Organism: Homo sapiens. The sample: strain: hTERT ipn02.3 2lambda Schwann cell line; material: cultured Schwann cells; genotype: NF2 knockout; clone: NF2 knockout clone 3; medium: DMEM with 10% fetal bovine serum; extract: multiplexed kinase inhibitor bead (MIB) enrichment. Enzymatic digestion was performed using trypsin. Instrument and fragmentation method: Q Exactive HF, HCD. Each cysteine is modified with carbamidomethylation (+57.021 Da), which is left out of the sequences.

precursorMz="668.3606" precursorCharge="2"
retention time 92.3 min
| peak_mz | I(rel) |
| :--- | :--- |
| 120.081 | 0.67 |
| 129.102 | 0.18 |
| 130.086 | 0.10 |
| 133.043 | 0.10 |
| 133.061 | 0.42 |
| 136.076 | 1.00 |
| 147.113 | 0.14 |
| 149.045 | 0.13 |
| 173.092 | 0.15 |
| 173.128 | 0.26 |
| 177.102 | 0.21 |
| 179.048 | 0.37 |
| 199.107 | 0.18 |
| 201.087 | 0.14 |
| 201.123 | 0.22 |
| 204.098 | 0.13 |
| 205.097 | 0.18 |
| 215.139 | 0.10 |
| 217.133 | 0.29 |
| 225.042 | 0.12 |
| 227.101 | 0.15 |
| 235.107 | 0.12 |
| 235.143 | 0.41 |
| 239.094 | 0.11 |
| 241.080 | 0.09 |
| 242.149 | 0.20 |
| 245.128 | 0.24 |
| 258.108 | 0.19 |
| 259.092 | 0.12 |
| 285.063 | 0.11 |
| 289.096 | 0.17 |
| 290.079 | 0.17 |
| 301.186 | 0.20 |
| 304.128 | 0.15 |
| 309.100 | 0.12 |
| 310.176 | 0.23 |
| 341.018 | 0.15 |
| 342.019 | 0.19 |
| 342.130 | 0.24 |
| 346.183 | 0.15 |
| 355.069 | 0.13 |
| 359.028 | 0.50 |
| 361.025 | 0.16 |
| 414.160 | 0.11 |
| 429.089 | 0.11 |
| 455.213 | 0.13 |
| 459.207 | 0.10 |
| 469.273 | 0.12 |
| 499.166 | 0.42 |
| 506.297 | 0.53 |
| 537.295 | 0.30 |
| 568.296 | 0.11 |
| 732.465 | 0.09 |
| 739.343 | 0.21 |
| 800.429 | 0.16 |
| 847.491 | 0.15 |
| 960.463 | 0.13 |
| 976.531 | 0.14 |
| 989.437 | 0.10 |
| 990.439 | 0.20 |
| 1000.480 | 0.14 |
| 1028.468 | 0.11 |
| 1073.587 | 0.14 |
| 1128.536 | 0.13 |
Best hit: YVPEDLLPVYK
Confidence: near certain, 99%
Modifications: none | Elemental formula: C65H98N12O18 | Calculated monoisotopic mass: 1334.7122 Da | Share of listed intensity explained: 32% | Bond coverage: 7 of 10 | Organism: Homo sapiens | Cleavage: one end was not made by the enzyme | Order not fixed by the main ion series: Y1-V2, P8-V9
Assignments: y1-H2O at 129.102, y1-NH3 at 130.086, immonium Y at 136.076, y1 at 147.113, a2 at 235.143, b2-H2O at 245.128, y2 at 310.176, internal PED at 342.130, internal PEDL at 455.213, y4 at 506.297, y9++ at 537.295, internal PEDLL at 568.296, y6 at 732.465, y7 at 847.491, y8 at 976.531, y9 at 1073.587